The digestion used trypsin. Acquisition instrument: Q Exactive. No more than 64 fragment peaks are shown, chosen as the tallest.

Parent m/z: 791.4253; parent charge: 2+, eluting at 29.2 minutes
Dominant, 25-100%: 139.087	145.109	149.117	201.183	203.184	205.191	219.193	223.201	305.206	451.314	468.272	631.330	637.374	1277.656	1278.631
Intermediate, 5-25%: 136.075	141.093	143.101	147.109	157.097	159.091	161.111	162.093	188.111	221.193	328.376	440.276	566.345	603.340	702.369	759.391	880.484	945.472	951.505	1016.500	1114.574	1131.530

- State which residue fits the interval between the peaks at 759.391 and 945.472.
  The gap comes to 186.081. The residue that fits is tryptophan (W), residue mass 186.079.

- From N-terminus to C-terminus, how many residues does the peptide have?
  8 residues.

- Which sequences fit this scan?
  (itraq8)-YYAGWADK(itraq8) [confident, 99%]

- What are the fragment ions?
  m/z 136.08: Y immonium
m/z 159.09: W immonium
m/z 440.28: a(1)
m/z 451.31: y(1)
m/z 468.27: b(1)
m/z 566.35: y(2)
m/z 603.34: a(2)
m/z 631.33: b(2)
m/z 637.37: y(3)
m/z 702.37: b(3)
m/z 759.39: b(4)
m/z 880.48: y(5)
m/z 945.47: b(5)
m/z 951.51: y(6)
m/z 1016.50: b(6)
m/z 1114.57: y(7)
m/z 1131.53: b(7)